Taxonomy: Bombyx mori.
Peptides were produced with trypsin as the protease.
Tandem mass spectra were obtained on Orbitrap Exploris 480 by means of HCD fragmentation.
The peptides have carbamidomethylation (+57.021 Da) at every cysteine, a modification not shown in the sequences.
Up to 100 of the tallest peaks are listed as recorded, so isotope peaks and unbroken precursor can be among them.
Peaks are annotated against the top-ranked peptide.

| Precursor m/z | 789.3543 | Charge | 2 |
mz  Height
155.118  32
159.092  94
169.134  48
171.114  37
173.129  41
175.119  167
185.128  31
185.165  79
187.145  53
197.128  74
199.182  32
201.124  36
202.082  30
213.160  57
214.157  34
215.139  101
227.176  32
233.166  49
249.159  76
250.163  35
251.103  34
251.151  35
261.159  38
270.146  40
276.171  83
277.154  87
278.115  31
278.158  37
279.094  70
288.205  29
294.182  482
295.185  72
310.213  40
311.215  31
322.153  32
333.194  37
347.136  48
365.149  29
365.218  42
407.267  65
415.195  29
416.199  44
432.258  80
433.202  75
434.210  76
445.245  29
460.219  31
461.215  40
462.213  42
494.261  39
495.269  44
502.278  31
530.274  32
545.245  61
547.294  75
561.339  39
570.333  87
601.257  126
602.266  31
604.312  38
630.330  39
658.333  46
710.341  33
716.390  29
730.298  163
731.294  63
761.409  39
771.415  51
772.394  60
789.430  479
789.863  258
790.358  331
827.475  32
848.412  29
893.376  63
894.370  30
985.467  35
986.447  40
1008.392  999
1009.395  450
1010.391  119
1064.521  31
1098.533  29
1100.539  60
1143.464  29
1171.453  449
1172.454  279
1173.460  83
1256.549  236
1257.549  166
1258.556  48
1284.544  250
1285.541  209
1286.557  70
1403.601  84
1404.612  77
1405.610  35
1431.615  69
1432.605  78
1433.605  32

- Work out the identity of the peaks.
  294.18 [y2], 407.27 [y3], 570.33 [y4], 848.41 [y6], 601.26 [b5], 730.30 [b6], 893.38 [b7], 1008.39 [b8], 1171.45 [b9], 1284.54 [b10], 1431.62 [b11], 276.17 [y2-H2O], 277.15 [y2-NH3], 416.20 [y6-NH3++], 1143.46 [a9], 1256.55 [a10], 233.17 [internal LF-CO], 261.16 [internal LF], 278.16 [y2-NH3 isotope], 295.19 [y2 isotope], 602.27 [b5 isotope], 1009.40 [b8 isotope], 1010.39 [b8 2nd isotope], 1172.45 [b9 isotope], 1173.46 [b9 2nd isotope], 1257.55 [a10 isotope], 1258.56 [a10 2nd isotope], 1285.54 [b10 isotope]

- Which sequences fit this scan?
  (+42.01)-GTREDEYDYLFK
Est. probability: 0.90
Alternatives: none found

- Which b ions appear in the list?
  b5, b6, b7, b8, b9, b10 and b11.

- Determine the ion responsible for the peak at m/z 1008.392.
  The peak at m/z 1008.392 is b8: the first 8 residues (GTREDEYD), charge 1+.

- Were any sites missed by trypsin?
  Cleavage was missed after R3, for a total of 1.

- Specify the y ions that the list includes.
  y2, y3, y4 and y6.